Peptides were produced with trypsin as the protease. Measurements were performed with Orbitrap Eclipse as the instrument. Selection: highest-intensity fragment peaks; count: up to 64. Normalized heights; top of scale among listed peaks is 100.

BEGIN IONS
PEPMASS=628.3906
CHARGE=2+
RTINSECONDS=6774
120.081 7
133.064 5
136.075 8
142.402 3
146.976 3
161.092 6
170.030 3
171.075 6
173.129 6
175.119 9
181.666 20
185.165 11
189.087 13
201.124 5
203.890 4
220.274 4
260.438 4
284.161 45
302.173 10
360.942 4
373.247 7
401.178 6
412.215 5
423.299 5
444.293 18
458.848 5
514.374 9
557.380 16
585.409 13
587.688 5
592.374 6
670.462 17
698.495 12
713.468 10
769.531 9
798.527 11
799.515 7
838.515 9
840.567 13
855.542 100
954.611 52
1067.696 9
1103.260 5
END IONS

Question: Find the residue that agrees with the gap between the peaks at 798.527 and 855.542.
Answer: The separation is 57.015, consistent with glycine (G) at residue mass 57.021.

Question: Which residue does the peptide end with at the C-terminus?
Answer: Arginine, symbol R.

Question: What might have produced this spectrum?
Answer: {"TSLVGQLIGLVR": "very high"}

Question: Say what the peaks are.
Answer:
161.09,a2
171.08,b2-H2O
173.13,int(SL-CO)
175.12,y1
189.09,b2
201.12,int(SL)
284.16,b3-H2O
302.17,b3
444.29,y4
557.38,y5
670.46,y6
798.53,y7
838.52,y8-NH3
855.54,y8
954.61,y9
1067.70,y10

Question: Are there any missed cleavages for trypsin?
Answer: Missed cleavages: none.

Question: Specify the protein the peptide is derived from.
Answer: Rhamnosyl O-methyltransferase (Rv2959c, P9WIM5), residues 9 to 20.